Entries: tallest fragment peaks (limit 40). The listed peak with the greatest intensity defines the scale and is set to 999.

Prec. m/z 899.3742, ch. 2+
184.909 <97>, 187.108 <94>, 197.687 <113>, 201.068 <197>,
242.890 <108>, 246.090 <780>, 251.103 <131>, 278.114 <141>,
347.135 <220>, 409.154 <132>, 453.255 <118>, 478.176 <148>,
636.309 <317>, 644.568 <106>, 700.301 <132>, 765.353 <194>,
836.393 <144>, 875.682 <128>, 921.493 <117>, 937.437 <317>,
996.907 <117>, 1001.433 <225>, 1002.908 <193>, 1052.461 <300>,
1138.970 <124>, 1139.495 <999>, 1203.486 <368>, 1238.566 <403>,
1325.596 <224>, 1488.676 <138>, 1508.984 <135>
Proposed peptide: MNYSVSDTAEYGGM(+15.99)TR [highly likely]
Molecular formula: C73H112N20O29S2 | Theoretical neutral mass: 1796.7346 Da | Mass error: -0.4 ppm | Bonds covered: 5 of 15 | Protein: Ketol-acid reductoisomerase (NADP(+)) (ilvC, Q8KER7) | Organism: Chlorobaculum tepidum | Precursor neutral mass: 1796.734 Da
Marked peaks: b2+ (246.090) | internal YGG (278.114) | b3+ (409.154) | b4-H2O+ (478.176) | y6-CH4SO+ (636.309) | y6+ (700.301) | y7-CH4SO+ (765.353) | y8-CH4SO+ (836.393) | y9-CH4SO+ (937.437) | y9+ (1001.433) | y10-CH4SO+ (1052.461) | y11-CH4SO+ (1139.495) | y11+ (1203.486) | y12-CH4SO+ (1238.566) | y13-CH4SO+ (1325.596)

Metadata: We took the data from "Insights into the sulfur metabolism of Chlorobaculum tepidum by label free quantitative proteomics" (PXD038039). Sample from Chlorobaculum tepidum TLS. Enzyme used for proteolysis: trypsin. How were the ions fragmented? By HCD.